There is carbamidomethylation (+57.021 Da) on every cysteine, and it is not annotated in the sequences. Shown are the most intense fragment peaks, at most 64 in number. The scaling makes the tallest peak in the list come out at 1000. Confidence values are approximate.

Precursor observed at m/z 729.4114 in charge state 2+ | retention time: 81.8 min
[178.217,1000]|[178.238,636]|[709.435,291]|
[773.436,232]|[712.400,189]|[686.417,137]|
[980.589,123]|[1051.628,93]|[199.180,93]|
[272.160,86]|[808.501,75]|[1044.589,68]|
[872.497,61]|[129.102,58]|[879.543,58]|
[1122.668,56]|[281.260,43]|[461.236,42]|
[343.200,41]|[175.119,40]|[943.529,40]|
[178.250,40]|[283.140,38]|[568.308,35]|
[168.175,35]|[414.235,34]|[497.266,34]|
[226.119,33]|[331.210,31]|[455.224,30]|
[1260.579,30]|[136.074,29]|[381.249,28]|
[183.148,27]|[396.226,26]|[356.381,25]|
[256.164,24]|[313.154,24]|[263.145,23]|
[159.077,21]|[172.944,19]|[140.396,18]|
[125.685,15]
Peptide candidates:
#1 SAIAATAVPALVM[Oxidation]AR | 0.99
PTMs: oxidation on M13 | Chemical formula: C63H112N18O19S | Monoisotopic mass: 1456.8072 Da | Intensity explained: 33% | Bonds covered: 7 of 14 | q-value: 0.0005 | Order not shown by the fragments: S1-A2, T6-A7, P9-A14
Interpreted peaks:
* 709.435 = y7-CH4SO
* 773.436 = y7
* 980.589 = y10-CH4SO
* 1051.628 = y11-CH4SO
* 272.160 = b3
* 808.501 = y8-CH4SO
* 1044.589 = y10
* 872.497 = y8
* 879.543 = y9-CH4SO
* 1122.668 = y12-CH4SO
* 343.200 = b4
* 175.119 = y1
* 568.308 = b7-H2O
* 414.235 = b5
* 396.226 = b5-H2O
* 159.077 = b2

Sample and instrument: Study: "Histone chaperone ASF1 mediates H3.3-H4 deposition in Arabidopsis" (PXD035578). Sample source (organism): Arabidopsis thaliana. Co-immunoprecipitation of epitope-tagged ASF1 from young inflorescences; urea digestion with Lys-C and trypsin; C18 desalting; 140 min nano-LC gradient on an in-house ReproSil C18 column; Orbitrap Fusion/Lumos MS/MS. Experimental condition: strain: Col-0; method: IP-MS, 140 min gradient, Orbitrap. enzyme=trypsin. The technique used to fragment the peptides was HCD.